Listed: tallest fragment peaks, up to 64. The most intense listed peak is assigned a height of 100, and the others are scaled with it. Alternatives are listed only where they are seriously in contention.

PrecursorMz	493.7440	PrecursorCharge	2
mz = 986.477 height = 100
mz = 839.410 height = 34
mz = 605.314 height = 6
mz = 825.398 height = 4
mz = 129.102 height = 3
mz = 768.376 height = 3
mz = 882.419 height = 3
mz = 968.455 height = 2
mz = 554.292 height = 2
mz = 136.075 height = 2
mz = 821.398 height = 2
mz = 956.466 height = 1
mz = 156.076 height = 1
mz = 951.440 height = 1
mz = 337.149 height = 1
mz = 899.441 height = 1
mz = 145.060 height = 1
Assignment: SGGYGSRRF (confidence 0.90)
PTMs: none
Molecular formula: C42H63N15O13
Backbone bonds with an ion: 3 of 8
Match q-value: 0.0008
Observed mass: 985.473 Da
Order not shown by the fragments: G3-R8
Fragment ions: precursor = 986.48, y5-NH3 = 605.31, y7-NH3 = 825.40, y6-NH3 = 768.38, y8-NH3 = 882.42, imm Y = 136.08, b8 = 821.40, y8 = 899.44, b2 = 145.06

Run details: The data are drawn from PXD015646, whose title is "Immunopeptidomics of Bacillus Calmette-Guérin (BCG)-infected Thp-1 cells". The sample: organism: Homo sapiens infected with Mycobacterium bovis BCG; strain: THP-1; material: macrophage-like cells (PMA-differentiated); treatment: infection with BCG-GFP; extract: HLA class I-bound peptides (W6/32 immunoprecipitation); fraction: pooled odd HPLC fractions. Enzyme: none (no digestion step). For these measurements the instrument was Orbitrap Fusion Lumos.